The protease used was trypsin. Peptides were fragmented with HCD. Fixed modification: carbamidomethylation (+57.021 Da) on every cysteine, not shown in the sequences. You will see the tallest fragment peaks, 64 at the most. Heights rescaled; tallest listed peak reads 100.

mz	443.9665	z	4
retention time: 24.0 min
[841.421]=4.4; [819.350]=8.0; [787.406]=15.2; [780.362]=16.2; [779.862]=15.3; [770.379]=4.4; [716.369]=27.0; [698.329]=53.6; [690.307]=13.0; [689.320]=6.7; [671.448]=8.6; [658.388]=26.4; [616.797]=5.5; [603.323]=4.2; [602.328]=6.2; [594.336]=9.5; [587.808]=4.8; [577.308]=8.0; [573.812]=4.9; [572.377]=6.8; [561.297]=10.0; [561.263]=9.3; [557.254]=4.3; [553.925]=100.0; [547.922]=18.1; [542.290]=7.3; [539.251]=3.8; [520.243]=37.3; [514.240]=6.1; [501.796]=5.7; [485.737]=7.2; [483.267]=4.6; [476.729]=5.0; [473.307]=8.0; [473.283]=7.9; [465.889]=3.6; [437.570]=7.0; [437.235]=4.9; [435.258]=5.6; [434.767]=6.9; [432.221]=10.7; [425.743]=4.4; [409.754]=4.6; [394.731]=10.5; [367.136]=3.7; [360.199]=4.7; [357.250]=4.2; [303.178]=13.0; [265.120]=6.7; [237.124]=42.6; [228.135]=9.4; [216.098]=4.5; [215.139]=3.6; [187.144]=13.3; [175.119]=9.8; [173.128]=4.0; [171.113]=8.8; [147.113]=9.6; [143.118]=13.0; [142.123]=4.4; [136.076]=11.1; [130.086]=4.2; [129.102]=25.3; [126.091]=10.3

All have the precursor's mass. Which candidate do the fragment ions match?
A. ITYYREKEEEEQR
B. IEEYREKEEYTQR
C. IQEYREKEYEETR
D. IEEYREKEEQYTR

A = ITYYREKEEEEQR. Matched b and y ions by option: 13 for A, 3 for B, 2 for C and 2 for D.

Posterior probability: 99%
Fragment matches:
- 136.076: Imm-Y
- 175.119: y1
- 187.144: a2
- 215.139: b2
- 237.124: internal-TY-CO
- 265.120: internal-TY
- 303.178: y2
- 432.221: y3
- 465.889: y10^3+
- 520.243: y11^3+
- 553.925: y12^3+
- 561.263: y4
- 577.308: internal-YREK
- 616.797: y9^2+
- 689.320: y10-H2O^2+
- 690.307: y5
- 698.329: y10^2+
- 779.862: y11^2+
- 780.362: y11^2+ M+1
- 819.350: y6